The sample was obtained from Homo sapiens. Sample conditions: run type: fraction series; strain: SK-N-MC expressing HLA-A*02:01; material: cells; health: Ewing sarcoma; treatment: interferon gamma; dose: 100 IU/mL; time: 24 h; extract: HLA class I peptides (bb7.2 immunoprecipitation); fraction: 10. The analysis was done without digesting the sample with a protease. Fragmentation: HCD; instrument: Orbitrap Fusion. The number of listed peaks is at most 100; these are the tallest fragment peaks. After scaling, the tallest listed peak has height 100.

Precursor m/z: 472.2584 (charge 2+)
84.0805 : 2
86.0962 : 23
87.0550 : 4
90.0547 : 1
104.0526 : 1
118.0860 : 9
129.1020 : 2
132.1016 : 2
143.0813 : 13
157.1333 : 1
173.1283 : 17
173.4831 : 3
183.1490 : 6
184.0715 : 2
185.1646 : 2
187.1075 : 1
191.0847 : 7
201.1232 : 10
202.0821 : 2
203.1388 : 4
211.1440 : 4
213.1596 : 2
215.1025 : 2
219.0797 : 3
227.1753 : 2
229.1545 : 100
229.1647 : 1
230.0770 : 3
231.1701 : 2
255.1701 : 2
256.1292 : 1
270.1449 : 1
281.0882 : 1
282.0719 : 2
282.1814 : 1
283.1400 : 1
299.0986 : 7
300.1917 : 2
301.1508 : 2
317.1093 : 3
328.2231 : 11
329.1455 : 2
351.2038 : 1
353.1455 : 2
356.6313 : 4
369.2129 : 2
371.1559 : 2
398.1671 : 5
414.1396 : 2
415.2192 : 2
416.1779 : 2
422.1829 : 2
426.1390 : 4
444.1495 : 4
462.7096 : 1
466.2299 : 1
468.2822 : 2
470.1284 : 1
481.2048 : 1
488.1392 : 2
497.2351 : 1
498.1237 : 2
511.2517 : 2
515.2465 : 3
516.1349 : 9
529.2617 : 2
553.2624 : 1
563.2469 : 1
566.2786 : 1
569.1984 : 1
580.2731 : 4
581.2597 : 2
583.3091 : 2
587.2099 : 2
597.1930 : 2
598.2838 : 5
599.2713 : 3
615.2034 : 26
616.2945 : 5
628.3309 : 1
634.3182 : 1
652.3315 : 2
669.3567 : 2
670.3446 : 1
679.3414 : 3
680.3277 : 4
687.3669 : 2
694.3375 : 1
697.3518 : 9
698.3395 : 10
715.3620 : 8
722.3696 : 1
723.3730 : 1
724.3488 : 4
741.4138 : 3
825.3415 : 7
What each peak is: immonium L/I at 86.0962, immonium N at 87.0550, y1 at 132.1016, a2 at 173.1283, int NS-18 at 184.0715, int LV-28 at 185.1646, int SV at 187.1075, b2 at 201.1232, int NS at 202.0821, y2-18 at 211.1440, int LV at 213.1596, int VD at 215.1025, y2 at 229.1545, int DN at 230.0770, b3-18 at 282.1814, int NSV-18 at 283.1400, int DNS-18 at 299.0986, b3 at 300.1917, int NSV at 301.1508, int DNS at 317.1093, y3 at 328.2231, int VDN at 329.1455, b4 at 415.2192, int VDNS at 416.1779, b5-18 at 511.2517, b5 at 529.2617, b6-18 at 598.2838, b6-17 at 599.2713, b6 at 616.2945, a7 at 687.3669, b7-18 at 697.3518, b7-17 at 698.3395, b7 at 715.3620
Putative peptide: SLVDNSVPL
Estimated confidence: confident
Modifications: none; Calculated mass: 942.5022 Da; Precursor error: +0.0 ppm; Intensity explained: 57%; Backbone bonds with an ion: 7 of 8; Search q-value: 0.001; Organism: Homo sapiens; Order not fixed by the main ion series: S1-L2